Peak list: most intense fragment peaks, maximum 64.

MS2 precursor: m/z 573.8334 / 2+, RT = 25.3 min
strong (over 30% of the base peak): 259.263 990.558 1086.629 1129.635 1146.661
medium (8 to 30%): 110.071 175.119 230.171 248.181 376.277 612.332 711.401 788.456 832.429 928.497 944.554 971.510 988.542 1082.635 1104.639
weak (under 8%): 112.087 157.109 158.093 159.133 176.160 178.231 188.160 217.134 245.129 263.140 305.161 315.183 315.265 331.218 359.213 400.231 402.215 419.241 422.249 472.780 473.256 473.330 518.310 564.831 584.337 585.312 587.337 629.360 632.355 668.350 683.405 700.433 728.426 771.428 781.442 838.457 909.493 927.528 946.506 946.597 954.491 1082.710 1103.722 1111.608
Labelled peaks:
mz,ion
175.119,y1
419.241,y3
518.310,y4
788.456,y6
359.213,b1
473.256,b2
629.360,b3
728.426,b4
157.109,y1-H2O
158.093,y1-NH3
305.161,y2-NH3
402.215,y3-NH3
771.428,y6-NH3
612.332,b3-NH3
711.401,b4-NH3
331.218,a1
700.433,a4
564.831,precursor-H2O++
1146.661,precursor
112.087,imm(R-NH3)
230.171,intact tag
Candidates, best first:
1. [TMT6plex]-ENRVPFR (prob. 90%)
Modified residues: a TMT 6/10/11-plex tag on the N-terminus; Precursor mass error: +1.2 ppm; Intensity explained: 32%; Bonds covered: 5 of 6; Protein's organism: Bacillus subtilis

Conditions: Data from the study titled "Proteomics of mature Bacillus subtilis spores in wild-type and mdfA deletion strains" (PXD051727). The biological material was derived from Bacillus subtilis PY79. Sample conditions: strain: PY79; material: mature spores; extract: high pH reversed-phase peptide fraction; fraction: 4. The sample was digested using trypsin. Mass spectrometer used: Orbitrap Fusion.